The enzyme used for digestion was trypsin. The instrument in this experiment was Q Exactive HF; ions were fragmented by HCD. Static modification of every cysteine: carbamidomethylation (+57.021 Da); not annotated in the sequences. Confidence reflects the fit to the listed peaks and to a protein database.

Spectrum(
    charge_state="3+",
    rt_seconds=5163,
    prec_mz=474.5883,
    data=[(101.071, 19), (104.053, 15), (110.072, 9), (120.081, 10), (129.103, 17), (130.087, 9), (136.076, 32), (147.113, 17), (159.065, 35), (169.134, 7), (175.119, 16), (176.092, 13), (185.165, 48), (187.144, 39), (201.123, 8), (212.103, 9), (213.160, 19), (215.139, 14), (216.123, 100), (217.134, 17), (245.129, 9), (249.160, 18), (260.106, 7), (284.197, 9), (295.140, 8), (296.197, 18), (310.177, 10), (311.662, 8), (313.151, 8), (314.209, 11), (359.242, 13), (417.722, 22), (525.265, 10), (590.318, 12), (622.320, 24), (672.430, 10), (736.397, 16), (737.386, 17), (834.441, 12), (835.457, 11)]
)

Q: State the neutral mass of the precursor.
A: 1420.743 Da, obtained as 3 × (m/z − 1.00728).

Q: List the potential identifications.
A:
1) IVTIMQNPSQYK, confident

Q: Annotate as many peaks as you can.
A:
y1 147.113
y2 310.177
y4 525.265
y5 622.320
y5(2+) 311.662
b2 213.160
b3 314.209
y1-18 129.103
y1-17 130.087
b3-18 296.197
a2 185.165
internal PSQ-18 295.140
internal PSQ 313.151
imm Q 101.071
imm M 104.053
imm Y 136.076

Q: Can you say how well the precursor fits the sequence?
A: By calculation the m/z is 474.5868, which means an error of +3.3 ppm.

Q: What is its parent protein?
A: Small ribosomal subunit protein uS13 (rps-18, O18240, Caenorhabditis elegans), residues 67 to 78.

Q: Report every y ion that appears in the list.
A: y1, y2, y4 and y5.